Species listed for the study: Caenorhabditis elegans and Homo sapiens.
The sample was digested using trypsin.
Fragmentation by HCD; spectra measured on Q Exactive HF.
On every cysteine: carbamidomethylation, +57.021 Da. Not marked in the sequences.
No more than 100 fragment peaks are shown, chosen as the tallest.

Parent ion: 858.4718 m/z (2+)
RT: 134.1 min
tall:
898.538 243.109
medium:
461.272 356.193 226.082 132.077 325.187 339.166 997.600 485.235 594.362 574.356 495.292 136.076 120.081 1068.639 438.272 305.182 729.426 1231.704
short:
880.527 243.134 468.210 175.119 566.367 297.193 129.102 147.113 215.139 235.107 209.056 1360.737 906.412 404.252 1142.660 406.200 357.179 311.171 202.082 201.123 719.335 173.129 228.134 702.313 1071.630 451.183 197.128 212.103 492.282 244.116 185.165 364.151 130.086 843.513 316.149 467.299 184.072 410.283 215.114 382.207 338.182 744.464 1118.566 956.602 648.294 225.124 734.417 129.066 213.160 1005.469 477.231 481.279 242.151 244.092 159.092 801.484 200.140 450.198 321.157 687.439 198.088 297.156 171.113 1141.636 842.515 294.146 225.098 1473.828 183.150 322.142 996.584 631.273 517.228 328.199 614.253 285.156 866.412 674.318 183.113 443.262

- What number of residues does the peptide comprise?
  Peptide length = 17 residues.

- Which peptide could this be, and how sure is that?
  NQLEYAVPGGLIGVGTK
Confidence: firm

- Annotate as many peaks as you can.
  y1 at 147.113 | y3 at 305.182 | y4 at 404.252 | y5 at 461.272 | y6 at 574.356 | y7 at 687.439 | y8 at 744.464 | y9 at 801.484 | y10 at 898.538 | y11 at 997.600 | y12 at 1068.639 | y13 at 1231.704 | y14 at 1360.737 | y15 at 1473.828 | b2 at 243.109 | b3 at 356.193 | b4 at 485.235 | b5 at 648.294 | b6 at 719.335 | y1-H2O at 129.102 | y1-NH3 at 130.086 | y5-H2O at 443.262 | y10-H2O at 880.527 | b2-H2O at 225.098 | b2-NH3 at 226.082 | b3-H2O at 338.182 | b3-NH3 at 339.166 | b4-NH3 at 468.210 | b5-NH3 at 631.273 | b6-NH3 at 702.313 | a2 at 215.114 | a3 at 328.199 | int. AV at 171.113 | int. VP at 197.128 | int. PGG at 212.103 | int. LE-CO at 215.139 | int. LE-H2O at 225.124 | int. GGL at 228.134 | int. YA at 235.107 | int. QL at 242.151 | int. LE at 243.134 | int. VPGG at 311.171 | int. AVPG at 325.187 | int. EYA at 364.151 | int. LEY at 406.200 | int. PGGLI at 438.272 | int. LEYA at 477.231 | int. PGGLIG at 495.292 | Imm-Y at 136.076

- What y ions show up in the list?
  y1, y3, y4, y5, y6, y7, y8, y9, y10, y11, y12, y13, y14 and y15.